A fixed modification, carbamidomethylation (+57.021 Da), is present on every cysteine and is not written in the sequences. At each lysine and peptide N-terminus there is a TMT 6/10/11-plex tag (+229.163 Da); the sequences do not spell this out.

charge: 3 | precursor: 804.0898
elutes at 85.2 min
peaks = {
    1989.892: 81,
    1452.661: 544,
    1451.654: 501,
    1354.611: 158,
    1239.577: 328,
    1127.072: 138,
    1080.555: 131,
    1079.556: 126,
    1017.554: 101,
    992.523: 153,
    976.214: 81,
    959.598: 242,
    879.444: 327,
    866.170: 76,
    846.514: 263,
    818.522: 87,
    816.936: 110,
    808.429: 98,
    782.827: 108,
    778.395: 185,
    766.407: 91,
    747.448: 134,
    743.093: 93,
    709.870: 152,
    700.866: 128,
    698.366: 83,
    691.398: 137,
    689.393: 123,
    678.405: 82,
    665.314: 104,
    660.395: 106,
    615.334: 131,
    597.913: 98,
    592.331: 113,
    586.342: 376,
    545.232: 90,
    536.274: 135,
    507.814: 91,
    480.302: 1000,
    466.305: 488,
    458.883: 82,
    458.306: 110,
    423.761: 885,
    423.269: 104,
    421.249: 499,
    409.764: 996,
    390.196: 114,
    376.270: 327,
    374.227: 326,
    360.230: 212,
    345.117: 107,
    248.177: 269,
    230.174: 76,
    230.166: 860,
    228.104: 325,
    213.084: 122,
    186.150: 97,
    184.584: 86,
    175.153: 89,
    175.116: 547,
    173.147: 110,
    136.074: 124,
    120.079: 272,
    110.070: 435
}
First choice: CKVIPDCSLTLEDFVR - 0.99
Calculated mass: 2409.2802 Da; Precursor error: -13.5 ppm; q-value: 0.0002; Protein match: PHD finger protein 24 (Phf24, Q80TL4); Protein positions: 210-225; Organism: Mus musculus; Observed mass: 2409.248 Da
Ion assignments: 175.12 (y1), 421.25 (y3), 536.27 (y4), 665.31 (y5), 778.40 (y6), 879.44 (y7), 992.52 (y8), 1079.56 (y9), 1239.58 (y10), 1354.61 (y11), 1451.65 (y12), 390.20 (b1), 747.45 (b2), 374.23 (b2(2+)), 846.51 (b3), 423.76 (b3(2+)), 959.60 (b4), 480.30 (b4(2+)), 586.34 (b6(2+)), 709.87 (b8(2+)), 766.41 (b9(2+)), 816.94 (b10(2+)), 700.87 (b8-18(2+)), 818.52 (a3), 213.08 (internal PD), 120.08 (F immonium), 230.17 (cleaved tag), 1080.56 (y9 isotope), 1452.66 (y12 isotope)

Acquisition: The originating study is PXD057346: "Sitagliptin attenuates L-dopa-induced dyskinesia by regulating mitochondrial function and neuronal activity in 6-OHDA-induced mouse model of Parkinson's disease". Species of origin: Mus musculus. The sample: run type: fraction series; material: striatum; mixed conditions: vehicle + L-dopa and sitagliptin + L-dopa; fraction: fraction 09. Peptides were generated by digestion with trypsin. Data were collected with HCD fragmentation on Orbitrap Exploris 240.